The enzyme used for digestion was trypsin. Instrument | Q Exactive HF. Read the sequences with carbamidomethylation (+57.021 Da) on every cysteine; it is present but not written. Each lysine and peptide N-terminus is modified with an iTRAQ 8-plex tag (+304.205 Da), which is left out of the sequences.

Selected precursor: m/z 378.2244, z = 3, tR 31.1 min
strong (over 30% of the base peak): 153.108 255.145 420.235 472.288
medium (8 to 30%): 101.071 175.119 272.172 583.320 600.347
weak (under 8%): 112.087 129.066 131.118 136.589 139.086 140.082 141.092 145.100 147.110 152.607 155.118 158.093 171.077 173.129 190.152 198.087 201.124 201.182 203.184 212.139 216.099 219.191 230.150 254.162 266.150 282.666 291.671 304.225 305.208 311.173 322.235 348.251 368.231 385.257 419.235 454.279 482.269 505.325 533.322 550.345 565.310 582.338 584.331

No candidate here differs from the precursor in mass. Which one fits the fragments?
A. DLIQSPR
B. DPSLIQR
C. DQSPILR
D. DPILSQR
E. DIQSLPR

Chosen: E (DIQSLPR).

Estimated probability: 0.99
Annotated peaks:
  420.235 b1
  255.145 y2-NH3
  472.288 y4
  272.172 y2
  175.119 y1
  101.071 imm Q
  583.320 y5-NH3
  600.347 y5
  173.129 int. SL-CO
  582.338 y5-H2O
  158.093 y1-NH3
  385.257 y3
  291.671 y5-H2O^2
  533.322 b2
  112.087 imm R-NH3
  505.325 a2
  201.124 int. SL
  454.279 y4-H2O
  198.087 int. QS-H2O
  368.231 y3-NH3
  254.162 y2-H2O
  216.099 int. QS
  136.589 y2^2